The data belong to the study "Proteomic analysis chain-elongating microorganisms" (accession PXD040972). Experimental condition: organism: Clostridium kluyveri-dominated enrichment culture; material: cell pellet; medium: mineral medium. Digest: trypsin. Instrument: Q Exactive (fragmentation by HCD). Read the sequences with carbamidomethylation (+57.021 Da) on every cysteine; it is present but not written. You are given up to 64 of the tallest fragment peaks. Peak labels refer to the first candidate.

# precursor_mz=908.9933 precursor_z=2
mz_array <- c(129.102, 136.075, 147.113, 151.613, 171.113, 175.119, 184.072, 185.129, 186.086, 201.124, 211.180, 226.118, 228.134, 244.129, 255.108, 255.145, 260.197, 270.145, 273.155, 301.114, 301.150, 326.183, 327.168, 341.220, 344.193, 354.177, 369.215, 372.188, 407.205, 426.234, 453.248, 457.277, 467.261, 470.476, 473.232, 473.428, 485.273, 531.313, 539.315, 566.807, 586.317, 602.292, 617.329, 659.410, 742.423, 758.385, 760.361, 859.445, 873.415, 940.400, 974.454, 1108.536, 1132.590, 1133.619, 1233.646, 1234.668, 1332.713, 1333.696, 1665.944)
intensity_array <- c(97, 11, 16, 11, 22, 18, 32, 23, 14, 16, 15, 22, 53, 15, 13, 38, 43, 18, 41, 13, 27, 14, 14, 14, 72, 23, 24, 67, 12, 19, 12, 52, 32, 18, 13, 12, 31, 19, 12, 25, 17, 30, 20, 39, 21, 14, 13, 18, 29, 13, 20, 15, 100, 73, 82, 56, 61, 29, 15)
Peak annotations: 129.102 -> y1-H2O | 147.113 -> y1 | 184.072 -> b3-H2O | 226.118 -> int SGV-H2O | 228.134 -> int GVA | 244.129 -> int SGV | 260.197 -> y2 | 273.155 -> a4 | 301.150 -> b4 | 341.220 -> int GVAI | 344.193 -> a5 | 354.177 -> b5-H2O | 372.188 -> b5 | 457.277 -> a6 | 467.261 -> b6-H2O | 485.273 -> b6 | 531.313 -> y5 | 566.807 -> y10 2+ | 602.292 -> int PFNDK | 617.329 -> y11 2+ | 659.410 -> y6 | 1132.590 -> y10 | 1233.646 -> y11 | 1332.713 -> y12
Best candidate: GSGVAIVTPFNDKGVDLK (0.98)
PTMs: none; Explained intensity: 59%; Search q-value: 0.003; Measured neutral mass: 1815.972 Da; Stretches of unproven order: G1-V4, P9-D12, G14-D16